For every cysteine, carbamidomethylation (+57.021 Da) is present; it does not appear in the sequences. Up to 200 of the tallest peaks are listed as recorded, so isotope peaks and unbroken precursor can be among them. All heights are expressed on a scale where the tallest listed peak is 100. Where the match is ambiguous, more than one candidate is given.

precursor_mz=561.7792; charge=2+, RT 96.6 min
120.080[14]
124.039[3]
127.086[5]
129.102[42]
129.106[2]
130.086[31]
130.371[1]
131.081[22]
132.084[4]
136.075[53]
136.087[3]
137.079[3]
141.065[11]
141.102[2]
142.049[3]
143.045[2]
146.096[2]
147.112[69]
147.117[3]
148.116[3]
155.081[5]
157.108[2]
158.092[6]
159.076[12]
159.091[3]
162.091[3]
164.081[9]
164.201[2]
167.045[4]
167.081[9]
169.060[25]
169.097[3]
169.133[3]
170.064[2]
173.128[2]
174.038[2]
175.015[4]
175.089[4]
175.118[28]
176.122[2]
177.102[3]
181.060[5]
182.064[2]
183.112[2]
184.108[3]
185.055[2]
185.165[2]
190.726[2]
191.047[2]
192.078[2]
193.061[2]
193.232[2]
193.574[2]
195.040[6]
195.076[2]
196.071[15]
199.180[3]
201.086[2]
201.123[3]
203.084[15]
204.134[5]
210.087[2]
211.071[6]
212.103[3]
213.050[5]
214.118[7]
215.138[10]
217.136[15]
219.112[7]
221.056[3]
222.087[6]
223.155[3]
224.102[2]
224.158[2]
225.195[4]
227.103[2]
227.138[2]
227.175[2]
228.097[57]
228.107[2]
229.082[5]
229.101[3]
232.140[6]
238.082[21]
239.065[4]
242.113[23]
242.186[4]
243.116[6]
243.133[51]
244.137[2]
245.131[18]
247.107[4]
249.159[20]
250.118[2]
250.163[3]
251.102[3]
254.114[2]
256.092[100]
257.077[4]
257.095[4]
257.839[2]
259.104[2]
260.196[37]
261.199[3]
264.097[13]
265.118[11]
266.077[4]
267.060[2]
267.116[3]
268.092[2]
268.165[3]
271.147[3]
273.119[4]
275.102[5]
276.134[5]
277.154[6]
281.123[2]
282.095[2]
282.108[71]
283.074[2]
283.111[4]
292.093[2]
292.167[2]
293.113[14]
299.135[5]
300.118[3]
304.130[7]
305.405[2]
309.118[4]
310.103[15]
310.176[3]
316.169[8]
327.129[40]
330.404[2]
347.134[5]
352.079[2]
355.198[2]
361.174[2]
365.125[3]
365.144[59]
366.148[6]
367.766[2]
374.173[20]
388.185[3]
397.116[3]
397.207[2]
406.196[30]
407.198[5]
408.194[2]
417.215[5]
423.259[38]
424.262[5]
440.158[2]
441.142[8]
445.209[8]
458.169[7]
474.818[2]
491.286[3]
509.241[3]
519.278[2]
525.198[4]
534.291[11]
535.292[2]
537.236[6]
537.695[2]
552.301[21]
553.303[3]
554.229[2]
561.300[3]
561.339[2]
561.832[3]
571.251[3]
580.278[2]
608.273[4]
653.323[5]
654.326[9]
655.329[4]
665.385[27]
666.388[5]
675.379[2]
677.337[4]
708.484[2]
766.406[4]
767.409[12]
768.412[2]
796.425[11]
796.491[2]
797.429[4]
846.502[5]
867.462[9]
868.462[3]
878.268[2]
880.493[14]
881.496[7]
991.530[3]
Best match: [+26.0157]-DNAMLEYLK
Chance of being right: 70%
Other contenders: none found
Measured neutral mass: 1121.544 Da
Ion assignments: 129.102 [y1-H2O+], 130.086 [y1-NH3+], 136.075 [imm(Y)], 137.079 [imm(Y) isotope], 142.049 [b1+], 147.112 [y1+], 148.116 [y1+ isotope], 175.089 [internal-AM-CO], 203.084 [internal-AM], 215.138 [internal-LE-CO], 217.136 [internal-ML-CO], 228.097 [a2+], 229.101 [a2+ isotope], 238.082 [b2-H2O+], 239.065 [b2-NH3+], 242.186 [y2-H2O+], 243.133 [internal-LE], 244.137 [internal-LE isotope], 245.131 [internal-ML], 249.159 [internal-YL-CO], 250.163 [internal-YL-CO isotope], 256.092 [b2+], 257.095 [b2+ isotope], 260.196 [y2+], 261.199 [y2+ isotope], 265.118 [internal-EY-CO], 275.102 [internal-EY-H2O], 277.154 [internal-YL], 293.113 [internal-EY], 299.135 [a3+], 309.118 [b3-H2O+], 310.103 [b3-NH3+], 316.169 [internal-AML], 327.129 [b3+], 374.173 [internal-MLE], 388.185 [internal-LEY-H2O], 406.196 [internal-LEY], 407.198 [internal-LEY isotope], 423.259 [y3+], 424.262 [y3+ isotope], 440.158 [b4-H2O+], 441.142 [b4-NH3+], 445.209 [internal-AMLE], 458.169 [b4+], 519.278 [internal-LEYL], 534.291 [y4-H2O+], 535.292 [y4-H2O+ isotope], 537.236 [internal-MLEY], 552.301 [y4+], 553.303 [y4+ isotope], 554.229 [b5-NH3+], 571.251 [b5+], 665.385 [y5+], 666.388 [y5+ isotope], 796.425 [y6+], 797.429 [y6+ isotope], 867.462 [y7+], 868.462 [y7+ isotope]

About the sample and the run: Taxonomy: Homo sapiens. Experimental condition: strain: OCI-AML5; material: cells. Digest: trypsin. Acquisition details: instrument Q Exactive HF, fragmentation HCD.